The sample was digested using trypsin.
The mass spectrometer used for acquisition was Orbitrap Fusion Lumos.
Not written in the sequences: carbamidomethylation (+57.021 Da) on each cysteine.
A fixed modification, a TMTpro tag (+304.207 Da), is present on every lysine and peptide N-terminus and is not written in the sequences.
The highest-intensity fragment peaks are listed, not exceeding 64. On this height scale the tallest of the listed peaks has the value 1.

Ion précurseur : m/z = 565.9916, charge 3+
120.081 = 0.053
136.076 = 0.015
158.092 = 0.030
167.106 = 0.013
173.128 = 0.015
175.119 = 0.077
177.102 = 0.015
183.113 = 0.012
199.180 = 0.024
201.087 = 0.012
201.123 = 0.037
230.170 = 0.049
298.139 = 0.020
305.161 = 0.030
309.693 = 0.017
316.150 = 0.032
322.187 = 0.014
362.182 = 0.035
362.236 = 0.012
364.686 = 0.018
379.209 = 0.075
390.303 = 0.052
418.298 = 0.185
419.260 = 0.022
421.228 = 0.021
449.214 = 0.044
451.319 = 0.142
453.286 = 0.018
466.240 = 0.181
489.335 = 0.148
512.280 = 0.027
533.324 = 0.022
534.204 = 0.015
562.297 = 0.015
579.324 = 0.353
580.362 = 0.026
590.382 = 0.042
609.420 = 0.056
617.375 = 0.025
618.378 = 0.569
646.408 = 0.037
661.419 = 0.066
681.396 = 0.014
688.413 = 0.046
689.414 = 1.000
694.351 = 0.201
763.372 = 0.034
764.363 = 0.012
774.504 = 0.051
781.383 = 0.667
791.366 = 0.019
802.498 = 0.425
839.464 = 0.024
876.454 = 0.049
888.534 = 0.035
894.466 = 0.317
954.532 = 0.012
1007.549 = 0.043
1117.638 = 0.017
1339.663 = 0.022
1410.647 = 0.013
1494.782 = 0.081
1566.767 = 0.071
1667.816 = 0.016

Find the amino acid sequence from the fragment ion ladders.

A precursor at m/z 565.9916 with charge 3+ means a neutral mass of 1694.953 Da.

The y ions, taken from the C-terminus, build up from water plus a proton (19.018):
y1 175.119: +156.101 = R
y2 322.187: +147.068 = F
y3 379.209: +57.022 = G
y4 466.240: +87.031 = S
y5 579.324: +113.084 = L/I
y6 694.351: +115.027 = D
y7 781.383: +87.032 = S
y8 894.466: +113.083 = L/I
y9 1007.549: +113.083 = L/I
From: last y ion; to: whole peptide (MH+); difference: 688.41 = a gap that this step does not resolve

b series, reading in from the N-terminus, initial value a proton (1.007):
b1 418.298: +417.291 = L/I with the terminal +304.21
b2 489.335: +71.037 = A
b3 618.378: +129.043 = E
b4 689.414: +71.036 = A
b5 802.498: +113.084 = L/I
b ion 1117.638: +315.140 = a mass that would fit E + W

The peptide in the match is IAEALLSDLSGFR, at 1694.953 Da by calculation. Telling L from I takes more than these masses.

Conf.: confident, 99%
Assigned peaks:
120.081,imm(F)
158.092,y1-NH3
173.128,internal-LS-CO
175.119,y1
183.113,internal-LS-H2O
201.087,internal-AE
201.123,internal-LS
298.139,internal-LSD-H2O
305.161,y2-NH3
316.150,internal-LSD
322.187,y2
362.182,y3-NH3
379.209,y3
390.303,a1
418.298,b1
449.214,y4-NH3
466.240,y4
489.335,b2
562.297,y5-NH3
579.324,y5
590.382,a3
618.378,b3
661.419,a4
689.414,b4
694.351,y6
763.372,y7-H2O
764.363,y7-NH3
774.504,a5
781.383,y7
802.498,b5
876.454,y8-H2O
894.466,y8
1007.549,y9
1117.638,b8